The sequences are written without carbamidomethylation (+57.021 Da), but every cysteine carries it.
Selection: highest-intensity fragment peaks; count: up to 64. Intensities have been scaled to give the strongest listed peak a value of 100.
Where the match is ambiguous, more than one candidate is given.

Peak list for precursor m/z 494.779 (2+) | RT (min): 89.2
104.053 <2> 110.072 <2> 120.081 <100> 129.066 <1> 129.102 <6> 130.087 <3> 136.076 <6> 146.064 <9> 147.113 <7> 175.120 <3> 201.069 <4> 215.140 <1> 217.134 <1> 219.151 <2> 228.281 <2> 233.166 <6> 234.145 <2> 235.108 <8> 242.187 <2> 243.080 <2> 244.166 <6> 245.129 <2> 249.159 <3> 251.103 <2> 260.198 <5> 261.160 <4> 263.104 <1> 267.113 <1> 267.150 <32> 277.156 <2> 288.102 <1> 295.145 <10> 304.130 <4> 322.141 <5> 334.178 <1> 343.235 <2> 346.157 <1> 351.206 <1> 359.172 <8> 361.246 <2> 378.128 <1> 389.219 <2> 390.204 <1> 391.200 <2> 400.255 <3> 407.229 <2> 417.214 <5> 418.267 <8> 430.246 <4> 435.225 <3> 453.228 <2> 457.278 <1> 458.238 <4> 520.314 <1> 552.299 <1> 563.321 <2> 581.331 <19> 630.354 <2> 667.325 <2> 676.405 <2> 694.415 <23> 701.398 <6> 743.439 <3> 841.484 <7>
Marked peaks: y(1) +K = 147.113 | y(2) +L = 260.198 | y(3) +T = 361.246 | y(4) +G = 418.267 | y(5) +Y = 581.331 | y(6) +I = 694.415 | y(7) +F = 841.484 | b(2) +FF = 295.145 | y(1)-H2O = 129.102 | y(1)-NH3 = 130.087 | y(2)-H2O = 242.187 | y(3)-H2O = 343.235 | y(4)-H2O = 400.255 | y(5)-H2O = 563.321 | y(6)-H2O = 676.405 | a(2) = 267.150 | internal TL = 215.140 | internal FI-CO = 233.166 | internal IY-CO = 249.159 | internal FI = 261.160 | internal IY = 277.156 | internal YGT-H2O = 304.130 | internal YGT = 322.141 | internal IYG = 334.178 | internal IYGT = 435.225 | imm. F = 120.081 | imm. Y = 136.076
Best candidate: FFIYGTLK, confident, 99%
PTMs: none
Molecular formula: C51H73N9O11
Monoisotopic mass: 987.5430 Da
Explained intensity: 73%
Bond coverage: 7 of 7
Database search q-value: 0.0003
Neutral mass: 987.543 Da

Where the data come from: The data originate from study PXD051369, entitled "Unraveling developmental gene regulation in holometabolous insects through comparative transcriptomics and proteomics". organism=Bombyx mori. Enzyme: trypsin. Acquisition: HCD on Orbitrap Exploris 480.